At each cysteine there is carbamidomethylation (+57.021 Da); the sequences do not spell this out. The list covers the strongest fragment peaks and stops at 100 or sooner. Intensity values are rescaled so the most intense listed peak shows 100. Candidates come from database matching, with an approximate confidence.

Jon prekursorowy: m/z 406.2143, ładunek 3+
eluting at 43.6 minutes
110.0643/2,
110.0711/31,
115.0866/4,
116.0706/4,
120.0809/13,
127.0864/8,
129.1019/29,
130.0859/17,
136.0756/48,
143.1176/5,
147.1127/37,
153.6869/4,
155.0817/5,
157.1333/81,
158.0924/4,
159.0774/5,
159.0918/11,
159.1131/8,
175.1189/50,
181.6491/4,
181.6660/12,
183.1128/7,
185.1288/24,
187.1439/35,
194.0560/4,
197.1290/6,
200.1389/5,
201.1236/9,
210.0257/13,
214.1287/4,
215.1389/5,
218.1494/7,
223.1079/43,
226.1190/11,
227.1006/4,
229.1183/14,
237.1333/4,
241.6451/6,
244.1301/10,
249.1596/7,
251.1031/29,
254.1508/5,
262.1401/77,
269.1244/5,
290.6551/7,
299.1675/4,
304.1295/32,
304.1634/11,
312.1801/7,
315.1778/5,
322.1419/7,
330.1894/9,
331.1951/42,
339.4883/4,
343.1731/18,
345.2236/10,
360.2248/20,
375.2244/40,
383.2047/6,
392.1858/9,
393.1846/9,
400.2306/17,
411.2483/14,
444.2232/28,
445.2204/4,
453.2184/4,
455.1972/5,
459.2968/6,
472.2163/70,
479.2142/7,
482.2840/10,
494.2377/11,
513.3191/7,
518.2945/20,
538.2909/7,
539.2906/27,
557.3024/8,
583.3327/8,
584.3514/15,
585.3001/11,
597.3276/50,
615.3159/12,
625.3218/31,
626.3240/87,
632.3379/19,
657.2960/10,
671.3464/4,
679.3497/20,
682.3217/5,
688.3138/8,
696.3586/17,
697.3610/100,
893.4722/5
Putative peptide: RGEEINLTER (probable, 90%)
PTMs: none
Theoretical neutral mass: 1215.6208 Da
Backbone bonds with an ion: 7 of 9
Source protein: Antitoxin VapB35 (vapB35, P9WF17)
Species: Mycobacterium tuberculosis
Measured neutral mass: 1215.621 Da
Identified fragments: 158.0924 (y1-NH3); 175.1189 (y1); 214.1287 (b2); 304.1634 (y2); 315.1778 (a3); 343.1731 (b3); 444.2232 (a4); 472.2163 (b4); 518.2945 (y4); 557.3024 (a5); 585.3001 (b5); 615.3159 (y5-NH3); 632.3379 (y5); 682.3217 (b6-NH3)
Likely also present: LASYLDK, charge 2, m/z 405.22; its peaks: 147.1127 (y1); 185.1288 (b2); 262.1401 (y2); 375.2244 (y3); 538.2909 (y4); 625.3218 (y5); 696.3586 (y6)

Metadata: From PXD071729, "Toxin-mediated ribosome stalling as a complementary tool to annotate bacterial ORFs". Sample organism: Mycobacterium tuberculosis H37Rv. Proteolytic enzyme: trypsin. MS instrument: Orbitrap Eclipse.